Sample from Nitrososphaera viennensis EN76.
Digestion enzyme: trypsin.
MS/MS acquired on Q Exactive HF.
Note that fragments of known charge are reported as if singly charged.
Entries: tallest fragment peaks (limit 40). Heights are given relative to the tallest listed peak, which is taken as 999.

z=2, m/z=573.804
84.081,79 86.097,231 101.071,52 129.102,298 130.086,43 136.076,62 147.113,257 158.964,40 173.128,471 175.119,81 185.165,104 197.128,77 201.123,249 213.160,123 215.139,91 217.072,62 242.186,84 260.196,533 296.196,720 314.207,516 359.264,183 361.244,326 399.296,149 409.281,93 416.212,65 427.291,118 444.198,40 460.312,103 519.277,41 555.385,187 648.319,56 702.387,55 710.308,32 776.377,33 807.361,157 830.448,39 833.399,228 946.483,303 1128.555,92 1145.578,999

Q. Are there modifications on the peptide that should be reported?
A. Modifications to report: none.

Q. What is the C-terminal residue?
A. Residue: lysine (K).

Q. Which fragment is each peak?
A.
- 147.11: y1 +K
- 519.28: y5
- 648.32: y6 +E
- 776.38: y7 +Q
- 833.40: y8 +G
- 946.48: y9 +L
- 201.12: b2 +TV
- 314.21: b3 +L
- 129.10: y1-18
- 130.09: y1-17
- 296.20: b3-18
- 173.13: a2
- 185.17: int(VL-28)
- 213.16: int(VL)
- 84.08: Imm-K-17
- 86.10: Imm-L/I
- 101.07: Imm-Q

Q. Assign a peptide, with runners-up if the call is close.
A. TVLGQETAAEK
How sure: 0.99